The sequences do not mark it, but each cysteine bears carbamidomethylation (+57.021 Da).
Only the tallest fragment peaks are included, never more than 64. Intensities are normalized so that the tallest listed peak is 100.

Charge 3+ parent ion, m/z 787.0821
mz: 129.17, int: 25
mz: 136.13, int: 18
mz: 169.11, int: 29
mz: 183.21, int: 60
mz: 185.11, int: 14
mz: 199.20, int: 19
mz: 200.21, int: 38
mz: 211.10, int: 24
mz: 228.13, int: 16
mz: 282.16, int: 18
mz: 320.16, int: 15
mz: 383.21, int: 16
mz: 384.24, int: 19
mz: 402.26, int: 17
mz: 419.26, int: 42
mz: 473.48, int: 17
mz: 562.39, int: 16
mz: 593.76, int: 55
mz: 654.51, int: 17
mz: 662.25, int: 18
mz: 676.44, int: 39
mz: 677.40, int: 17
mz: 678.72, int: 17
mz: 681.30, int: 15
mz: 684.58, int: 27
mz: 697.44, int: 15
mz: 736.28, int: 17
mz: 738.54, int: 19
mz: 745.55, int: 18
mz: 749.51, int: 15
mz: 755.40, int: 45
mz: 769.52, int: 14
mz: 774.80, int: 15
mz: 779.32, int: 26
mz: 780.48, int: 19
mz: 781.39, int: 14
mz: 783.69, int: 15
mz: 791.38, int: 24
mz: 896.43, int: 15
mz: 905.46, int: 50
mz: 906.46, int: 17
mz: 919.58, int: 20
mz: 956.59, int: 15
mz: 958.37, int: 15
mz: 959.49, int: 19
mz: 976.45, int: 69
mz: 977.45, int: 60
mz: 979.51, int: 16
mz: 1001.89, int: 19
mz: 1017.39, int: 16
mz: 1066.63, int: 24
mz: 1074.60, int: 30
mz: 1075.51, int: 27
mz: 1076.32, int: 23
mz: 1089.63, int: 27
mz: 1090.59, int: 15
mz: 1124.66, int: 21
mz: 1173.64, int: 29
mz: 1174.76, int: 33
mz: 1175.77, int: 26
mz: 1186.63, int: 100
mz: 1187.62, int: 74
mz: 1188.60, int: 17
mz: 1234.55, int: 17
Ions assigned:
- 419.26: y3 +PFR
- 676.44: y6 +GTV
- 791.38: y7 +D
- 905.46: y8 +N
- 976.45: y9 +A
- 1089.63: y10 +I
- 1186.63: y11 +P
- 593.76: y11 2+
- 755.40: b7
- 1017.39: b9 +FD
- 1074.60: b10 +G
- 1173.64: b11 +V
- 402.26: y3-NH3
- 959.49: y9-NH3
- 677.40: y6 M+1
- 906.46: y8 M+1
- 1090.59: y10 M+1
- 1187.62: y11 M+1
Peptide call: KDDVLLAFDGVPIANDGTVPFR [99%]
PTMs: none
Calculated monoisotopic mass: 2358.2220 Da
Precursor mass error: +1.1 ppm
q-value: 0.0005
Measured neutral mass: 2358.224 Da
Residues whose order the peaks leave open: K1-A7, F8-D9, G17-V19, P20-R22

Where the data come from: Sampled organism(s): Arabidopsis thaliana. Recorded for this sample: treatment: mock; material: seedlings; time: 2 h treatment; extract: anti-GFP immunoprecipitate, MAKR5 gel band 60-100 kDa. Digest: trypsin. Acquired on Orbitrap Fusion. Expect fragment mass errors of up to 0.5 m/z.